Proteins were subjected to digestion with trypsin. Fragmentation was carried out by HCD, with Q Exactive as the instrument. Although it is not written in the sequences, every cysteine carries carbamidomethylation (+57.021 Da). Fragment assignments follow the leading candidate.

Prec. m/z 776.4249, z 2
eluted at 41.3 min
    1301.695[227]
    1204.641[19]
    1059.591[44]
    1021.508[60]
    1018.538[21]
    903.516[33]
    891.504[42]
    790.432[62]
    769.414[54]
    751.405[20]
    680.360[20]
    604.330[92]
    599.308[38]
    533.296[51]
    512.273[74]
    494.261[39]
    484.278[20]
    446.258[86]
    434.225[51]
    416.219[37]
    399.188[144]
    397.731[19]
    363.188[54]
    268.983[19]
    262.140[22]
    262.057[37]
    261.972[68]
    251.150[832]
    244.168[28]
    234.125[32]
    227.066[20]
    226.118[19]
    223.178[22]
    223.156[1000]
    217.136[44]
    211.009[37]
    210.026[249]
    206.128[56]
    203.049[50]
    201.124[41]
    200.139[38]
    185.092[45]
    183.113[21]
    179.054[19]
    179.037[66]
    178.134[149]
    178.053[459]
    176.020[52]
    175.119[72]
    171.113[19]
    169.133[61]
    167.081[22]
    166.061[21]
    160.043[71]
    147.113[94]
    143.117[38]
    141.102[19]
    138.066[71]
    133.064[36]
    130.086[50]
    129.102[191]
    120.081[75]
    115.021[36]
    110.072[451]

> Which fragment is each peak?
y1 +K 147.113
y2 +D 262.140
y3 +T 363.188
y4 +A 434.225
y5 +V 533.296
y6 +A 604.330
y8 +SV 790.432
y9 +I 903.516
y10 +D 1018.538
y12 +SV 1204.641
y13 +P 1301.695
b2 +HL 251.150
y1-H2O 129.102
y1-NH3 130.086
a2 223.156
internal-VA-CO 143.117
internal-PS-H2O 167.081
internal-VA 171.113
internal-IS-H2O 183.113
internal-PS 185.092
internal-IS 201.124
internal-PSVD 399.188
internal-PSVDI 512.273
internal-PSVDIS 599.308
immonium H 110.072

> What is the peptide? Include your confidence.
HLPSVDISVAVATDK
Reliability: almost certain, 99%